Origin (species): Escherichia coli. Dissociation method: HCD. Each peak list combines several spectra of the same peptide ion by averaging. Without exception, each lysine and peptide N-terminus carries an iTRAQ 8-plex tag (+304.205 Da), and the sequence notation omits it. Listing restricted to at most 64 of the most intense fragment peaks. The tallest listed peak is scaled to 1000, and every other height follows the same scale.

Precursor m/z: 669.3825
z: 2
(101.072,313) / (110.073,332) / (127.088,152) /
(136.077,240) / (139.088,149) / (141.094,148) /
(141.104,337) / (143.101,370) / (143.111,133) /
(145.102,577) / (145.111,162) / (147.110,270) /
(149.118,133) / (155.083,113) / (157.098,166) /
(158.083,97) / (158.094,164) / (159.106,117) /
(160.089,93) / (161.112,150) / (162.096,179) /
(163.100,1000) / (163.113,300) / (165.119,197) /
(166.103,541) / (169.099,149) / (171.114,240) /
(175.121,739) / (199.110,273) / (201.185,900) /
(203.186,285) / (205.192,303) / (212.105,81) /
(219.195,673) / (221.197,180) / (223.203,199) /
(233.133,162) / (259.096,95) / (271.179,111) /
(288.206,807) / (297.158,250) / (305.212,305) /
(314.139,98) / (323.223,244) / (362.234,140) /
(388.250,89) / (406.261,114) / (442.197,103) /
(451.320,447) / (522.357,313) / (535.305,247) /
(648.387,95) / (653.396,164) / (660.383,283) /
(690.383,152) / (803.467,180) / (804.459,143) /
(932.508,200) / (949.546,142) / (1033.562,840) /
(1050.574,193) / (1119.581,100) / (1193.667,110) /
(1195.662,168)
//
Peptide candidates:
1. TEISSVELR	99%
Mods: only the fixed ones; Elemental formula: C50[13C]7H100N15[15N]O20; Theoretical neutral mass: 1336.7505 Da; Share of listed intensity explained: 22%; Order not shown by the fragments: S4-E7
Identified fragments: 158.094 y1-NH3 | 175.121 y1 | 271.179 y2-NH3 | 288.206 y2 | 305.212 tag ion | 406.261 b1 | 535.305 b2 | 648.387 b3 | 660.383 p-H2O(2+) | 690.383 y6 | 803.467 y7 | 804.459 b5-H2O | 932.508 y8 | 1050.574 b7